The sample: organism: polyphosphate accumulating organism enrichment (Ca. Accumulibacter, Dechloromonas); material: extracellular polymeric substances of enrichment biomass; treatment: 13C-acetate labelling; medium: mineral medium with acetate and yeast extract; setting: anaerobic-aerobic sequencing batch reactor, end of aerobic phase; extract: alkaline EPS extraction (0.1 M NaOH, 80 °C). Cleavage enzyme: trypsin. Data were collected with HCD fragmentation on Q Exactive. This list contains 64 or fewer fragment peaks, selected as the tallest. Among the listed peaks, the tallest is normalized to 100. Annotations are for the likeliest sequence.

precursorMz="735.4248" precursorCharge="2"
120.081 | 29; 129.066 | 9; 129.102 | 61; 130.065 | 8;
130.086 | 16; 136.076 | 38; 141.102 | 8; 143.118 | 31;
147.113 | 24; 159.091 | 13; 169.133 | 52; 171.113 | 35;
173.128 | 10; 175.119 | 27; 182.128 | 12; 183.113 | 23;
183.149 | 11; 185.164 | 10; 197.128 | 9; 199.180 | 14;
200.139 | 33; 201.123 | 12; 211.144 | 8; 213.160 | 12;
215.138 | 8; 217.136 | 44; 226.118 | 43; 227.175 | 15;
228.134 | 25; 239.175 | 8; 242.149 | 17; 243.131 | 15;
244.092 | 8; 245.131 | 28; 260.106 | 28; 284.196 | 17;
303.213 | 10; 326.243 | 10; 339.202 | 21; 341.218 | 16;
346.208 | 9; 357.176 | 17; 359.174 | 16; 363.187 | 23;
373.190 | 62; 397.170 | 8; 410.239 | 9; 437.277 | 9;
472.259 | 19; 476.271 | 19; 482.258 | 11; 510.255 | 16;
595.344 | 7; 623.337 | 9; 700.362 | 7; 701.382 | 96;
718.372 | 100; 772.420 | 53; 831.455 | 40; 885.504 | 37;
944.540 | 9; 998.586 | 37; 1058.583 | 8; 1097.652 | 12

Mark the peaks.
y1-H2O 129.102; y1-NH3 130.086; y1 147.113; a2 217.136; b2 245.131; int(VLL) 326.243; int(PQI) 339.202; int(QVL) 341.218; int(MQV) 359.174; y3 363.187; b3 373.190; int(LAPQ) 410.239; b4 472.259; y4 476.271; y6 701.382; y7 772.420; y8 885.504; y9 998.586; y10 1097.652

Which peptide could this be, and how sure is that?
LMQVLLAPQISEK
Confidence in the match: 0.99

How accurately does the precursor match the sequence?
The calculated m/z comes out at 735.4234, for an error of +1.8 ppm.

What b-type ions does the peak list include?
b2, b3 and b4.

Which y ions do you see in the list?
y1, y3, y4, y6, y7, y8, y9 and y10.

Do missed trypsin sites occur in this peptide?
No missed sites.